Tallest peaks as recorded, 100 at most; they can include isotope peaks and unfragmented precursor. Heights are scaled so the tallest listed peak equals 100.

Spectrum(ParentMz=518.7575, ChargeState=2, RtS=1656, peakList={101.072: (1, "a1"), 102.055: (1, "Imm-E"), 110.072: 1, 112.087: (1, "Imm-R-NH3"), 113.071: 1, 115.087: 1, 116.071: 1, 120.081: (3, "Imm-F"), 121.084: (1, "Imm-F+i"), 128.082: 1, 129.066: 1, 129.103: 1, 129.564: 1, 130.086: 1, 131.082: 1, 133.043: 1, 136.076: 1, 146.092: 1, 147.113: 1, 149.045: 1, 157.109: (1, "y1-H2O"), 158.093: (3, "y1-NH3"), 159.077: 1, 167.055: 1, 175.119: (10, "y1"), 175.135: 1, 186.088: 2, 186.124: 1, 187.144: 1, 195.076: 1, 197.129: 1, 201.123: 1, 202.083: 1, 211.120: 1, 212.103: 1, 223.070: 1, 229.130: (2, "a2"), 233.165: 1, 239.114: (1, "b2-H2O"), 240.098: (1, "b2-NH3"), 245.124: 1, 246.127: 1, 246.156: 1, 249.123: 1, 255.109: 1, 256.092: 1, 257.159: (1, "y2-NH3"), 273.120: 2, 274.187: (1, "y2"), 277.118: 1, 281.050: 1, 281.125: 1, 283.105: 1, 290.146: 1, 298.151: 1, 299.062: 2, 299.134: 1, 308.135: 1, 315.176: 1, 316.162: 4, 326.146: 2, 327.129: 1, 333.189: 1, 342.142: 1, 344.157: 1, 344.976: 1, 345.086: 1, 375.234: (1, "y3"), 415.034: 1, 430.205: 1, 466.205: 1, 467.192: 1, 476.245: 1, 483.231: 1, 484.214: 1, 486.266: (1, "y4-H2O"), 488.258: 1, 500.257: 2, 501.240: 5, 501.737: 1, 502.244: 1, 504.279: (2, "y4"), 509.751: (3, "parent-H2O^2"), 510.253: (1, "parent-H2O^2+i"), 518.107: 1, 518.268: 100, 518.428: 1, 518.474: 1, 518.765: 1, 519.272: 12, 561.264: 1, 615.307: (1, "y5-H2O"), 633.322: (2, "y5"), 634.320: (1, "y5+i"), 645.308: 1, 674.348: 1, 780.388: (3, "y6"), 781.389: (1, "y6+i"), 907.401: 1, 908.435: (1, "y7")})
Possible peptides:
1. QQFEETVR [very strong, 99%]
Mods: none
Explained intensity: 19%
Bond coverage: 7 of 7
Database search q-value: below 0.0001
Observed mass: 1035.500 Da
Order taken from the database: none

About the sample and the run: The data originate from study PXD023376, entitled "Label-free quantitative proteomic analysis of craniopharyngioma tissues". The sample was prepared from Homo sapiens. Sample details: material: tumor tissue; clinical group: adamantinomatous craniopharyngioma. Digestion of the proteins employed trypsin. Mass spectrometer: Q Exactive Plus. Fragmentation method: HCD.